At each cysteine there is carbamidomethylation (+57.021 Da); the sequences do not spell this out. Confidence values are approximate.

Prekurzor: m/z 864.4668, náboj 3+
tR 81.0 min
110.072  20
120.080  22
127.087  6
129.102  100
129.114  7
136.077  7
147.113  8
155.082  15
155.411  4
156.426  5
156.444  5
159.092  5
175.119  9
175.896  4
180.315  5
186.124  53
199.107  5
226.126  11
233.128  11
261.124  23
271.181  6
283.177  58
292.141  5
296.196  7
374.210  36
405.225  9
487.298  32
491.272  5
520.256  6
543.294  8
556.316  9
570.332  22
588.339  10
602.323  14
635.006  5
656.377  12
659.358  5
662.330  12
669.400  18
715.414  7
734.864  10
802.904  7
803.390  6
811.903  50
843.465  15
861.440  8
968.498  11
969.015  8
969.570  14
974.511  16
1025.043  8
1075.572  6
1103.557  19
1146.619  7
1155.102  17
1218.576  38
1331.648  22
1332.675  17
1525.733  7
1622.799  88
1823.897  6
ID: PGKPYILTVPGHLDEMQLDIQAR
Match probability: 0.99
Monoisotopic mass: 2590.3577 Da
Precursor mass error: +8.0 ppm
Bond coverage: 18 of 22
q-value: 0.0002
Order taken from the database: P1-G2, P4-Y5, L7-T8, Q21-A22
Fragment assignments:
110.072  20 (immonium H)
120.080  22 (unassigned)
127.087  6 (a2)
129.102  100 (unassigned)
129.114  7 (immonium R)
136.077  7 (immonium Y)
147.113  8 (unassigned)
155.082  15 (b2)
155.411  4 (unassigned)
156.426  5 (unassigned)
156.444  5 (unassigned)
159.092  5 (unassigned)
175.119  9 (y1)
175.896  4 (unassigned)
180.315  5 (unassigned)
186.124  53 (internal GK)
199.107  5 (unassigned)
226.126  11 (unassigned)
233.128  11 (internal PY-CO)
261.124  23 (internal PY)
271.181  6 (unassigned)
283.177  58 (b3)
292.141  5 (internal PGH)
296.196  7 (unassigned)
374.210  36 (y3)
405.225  9 (internal PGHL)
487.298  32 (y4)
491.272  5 (unassigned)
520.256  6 (internal PGHLD)
543.294  8 (b5)
556.316  9 (unassigned)
570.332  22 (unassigned)
588.339  10 (internal PYILT)
602.323  14 (y5)
635.006  5 (unassigned)
656.377  12 (b6)
659.358  5 (unassigned)
662.330  12 (unassigned)
669.400  18 (unassigned)
715.414  7 (y6)
734.864  10 (y12^2)
802.904  7 (y14-H2O^2)
803.390  6 (y14-NH3^2)
811.903  50 (y14^2)
843.465  15 (y7)
861.440  8 (y15^2)
968.498  11 (y17^2)
969.015  8 (unassigned)
969.570  14 (b9)
974.511  16 (y8)
1025.043  8 (y18^2)
1075.572  6 (unassigned)
1103.557  19 (y9)
1146.619  7 (unassigned)
1155.102  17 (y20^2)
1218.576  38 (y10)
1331.648  22 (y11)
1332.675  17 (unassigned)
1525.733  7 (y13)
1622.799  88 (y14)
1823.897  6 (unassigned)

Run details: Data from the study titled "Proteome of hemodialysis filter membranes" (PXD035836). Taxonomy: Homo sapiens. Sample details: material: hemodialysis membrane eluate; clinical group: end stage renal disease; treatment: hemodialysis; extract: chaotropic buffer elution; time: day 5; method: Orbitrap Exploris 480 with FAIMS. Digestion protease: trypsin. MS2 fragmentation method: HCD.